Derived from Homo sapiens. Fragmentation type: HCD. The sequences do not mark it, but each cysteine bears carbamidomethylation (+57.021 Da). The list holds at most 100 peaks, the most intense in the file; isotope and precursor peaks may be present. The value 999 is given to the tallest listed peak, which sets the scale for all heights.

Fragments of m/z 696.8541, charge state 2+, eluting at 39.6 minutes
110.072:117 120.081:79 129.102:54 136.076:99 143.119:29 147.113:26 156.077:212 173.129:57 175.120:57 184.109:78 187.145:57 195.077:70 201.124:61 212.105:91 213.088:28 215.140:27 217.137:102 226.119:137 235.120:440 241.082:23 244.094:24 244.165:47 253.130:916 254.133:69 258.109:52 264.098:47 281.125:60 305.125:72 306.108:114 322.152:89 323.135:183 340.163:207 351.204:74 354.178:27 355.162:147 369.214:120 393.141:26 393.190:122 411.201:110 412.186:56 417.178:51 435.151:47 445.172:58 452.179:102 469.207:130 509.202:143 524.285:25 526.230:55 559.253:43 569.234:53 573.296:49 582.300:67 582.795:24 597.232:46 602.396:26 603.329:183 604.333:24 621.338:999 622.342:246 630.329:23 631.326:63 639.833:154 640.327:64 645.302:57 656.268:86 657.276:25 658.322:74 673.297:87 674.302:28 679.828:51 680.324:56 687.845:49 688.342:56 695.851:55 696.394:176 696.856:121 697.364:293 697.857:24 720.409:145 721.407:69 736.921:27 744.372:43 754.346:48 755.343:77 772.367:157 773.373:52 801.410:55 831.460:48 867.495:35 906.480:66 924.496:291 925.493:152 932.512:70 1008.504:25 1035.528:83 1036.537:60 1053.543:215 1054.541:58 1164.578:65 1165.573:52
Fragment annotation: [(156.077, "y1"), (253.130, "y2"), (354.178, "y3"), (411.201, "y4"), (524.285, "y5"), (621.338, "y6"), (720.409, "y7"), (924.496, "y9"), (1053.543, "y10"), (639.833, "y12 2+"), (212.105, "b2"), (340.163, "b3"), (469.207, "b4"), (526.230, "b5"), (673.297, "b6"), (772.367, "b7"), (235.120, "y2-H2O"), (393.190, "y4-H2O"), (603.329, "y6-H2O"), (906.480, "y9-H2O"), (1035.528, "y10-H2O"), (1164.578, "y11-NH3"), (582.300, "y11-H2O 2+"), (195.077, "b2-NH3"), (322.152, "b3-H2O"), (323.135, "b3-NH3"), (452.179, "b4-NH3"), (509.202, "b5-NH3"), (656.268, "b6-NH3"), (755.343, "b7-NH3"), (184.109, "a2"), (645.302, "a6"), (744.372, "a7"), (687.845, "parent-H2O 2+"), (688.342, "parent-NH3 2+"), (696.856, "parent 2+"), (226.119, "int(PQ)"), (258.109, "int(QE)"), (355.162, "int(PQE)"), (369.214, "int(PLGT)"), (412.186, "int(PQEG)"), (559.253, "int(PQEGF)"), (658.322, "int(PQEGFV)"), (110.072, "imm H"), (120.081, "imm F"), (254.133, "y2 13C"), (604.333, "y6-H2O 13C"), (622.342, "y6 13C"), (657.276, "b6-NH3 13C"), (674.302, "b6 13C"), (721.407, "y7 13C"), (773.373, "b7 13C"), (925.493, "y9 13C"), (1036.537, "y10-H2O 13C"), (1054.541, "y10 13C"), (1165.573, "y11-NH3 13C")]
Best match: NPQEGFVPLGTPH [99%]
Modifications: none
Elemental formula: C63H93N17O19
Calculated monoisotopic mass: 1391.6834 Da
Bonds covered: 12 of 12
Taxon: Homo sapiens
Measured neutral mass: 1391.694 Da
Order not fixed by the main ion series: none